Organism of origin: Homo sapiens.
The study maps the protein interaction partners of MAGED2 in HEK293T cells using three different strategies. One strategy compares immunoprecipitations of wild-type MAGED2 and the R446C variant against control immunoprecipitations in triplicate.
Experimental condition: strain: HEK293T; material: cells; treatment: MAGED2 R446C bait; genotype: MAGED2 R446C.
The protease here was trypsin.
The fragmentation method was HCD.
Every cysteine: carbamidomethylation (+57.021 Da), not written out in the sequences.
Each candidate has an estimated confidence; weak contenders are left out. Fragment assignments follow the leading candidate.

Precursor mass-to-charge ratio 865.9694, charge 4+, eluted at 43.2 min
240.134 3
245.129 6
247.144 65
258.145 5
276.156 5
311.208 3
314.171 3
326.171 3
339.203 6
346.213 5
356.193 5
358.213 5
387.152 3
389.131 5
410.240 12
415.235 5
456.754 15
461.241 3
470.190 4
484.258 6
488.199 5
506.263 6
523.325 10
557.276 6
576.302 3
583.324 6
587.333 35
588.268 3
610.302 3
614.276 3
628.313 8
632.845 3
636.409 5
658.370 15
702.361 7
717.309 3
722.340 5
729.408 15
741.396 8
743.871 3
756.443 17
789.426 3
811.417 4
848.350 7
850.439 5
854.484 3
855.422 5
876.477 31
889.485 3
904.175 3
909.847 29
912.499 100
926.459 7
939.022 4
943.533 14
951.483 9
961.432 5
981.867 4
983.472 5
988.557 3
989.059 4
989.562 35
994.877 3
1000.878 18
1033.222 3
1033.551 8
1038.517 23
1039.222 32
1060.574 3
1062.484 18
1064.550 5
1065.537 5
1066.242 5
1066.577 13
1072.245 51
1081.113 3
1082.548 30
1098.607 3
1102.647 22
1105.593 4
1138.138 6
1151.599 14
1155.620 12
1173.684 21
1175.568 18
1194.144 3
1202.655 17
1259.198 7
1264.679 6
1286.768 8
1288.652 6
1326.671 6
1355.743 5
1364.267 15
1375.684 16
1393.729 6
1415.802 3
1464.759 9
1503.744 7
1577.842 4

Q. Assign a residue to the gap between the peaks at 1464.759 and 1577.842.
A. It works out to 113.083, which fits leucine or isoleucine (L/I) (residue mass 113.084).

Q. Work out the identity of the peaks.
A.
276.156  y2 +EK
506.263  y4 +MV
722.340  y6 +TD
850.439  y7 +K
951.483  y8 +T
1038.517  y9 +S
1151.599  y10 +L
576.302  y10 2+
1264.679  y11 +L
632.845  y11 2+
1393.729  y12 +E
1464.759  y13 +A
1577.842  y14 +I
789.426  y14 2+
889.485  y16 2+ +SI
939.022  y17 2+ +V
988.557  y18 2+ +V
1081.113  y20 2+ +GK
1138.138  y21 2+ +N
1202.655  y22 2+ +E
1259.198  y23 2+ +I
1364.267  y25 2+ +PL
909.847  y25 3+
943.533  y26 3+ +T
981.867  y27 3+ +D
1000.878  y28 3+ +G
1039.222  y29 3+ +D
1072.245  y30 3+ +V
247.144  b2 +FV
346.213  b3 +V
461.241  b4 +D
1105.593  b31 3+
258.145  y2-H2O
1194.144  y22-NH3 2+
1355.743  y25-NH3 2+
926.459  b9-H2O
314.171  internal VVD
387.152  internal VDGD
389.131  internal DGDT
989.059  y18 2+ 13C

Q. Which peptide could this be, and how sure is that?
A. FVVDGDTPLIENGKVVSIIAELLSTKTDMVEK
How sure: very high
Other contenders: none

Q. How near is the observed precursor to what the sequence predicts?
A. The calculated value is m/z 865.9678, and the resulting error is +1.8 ppm.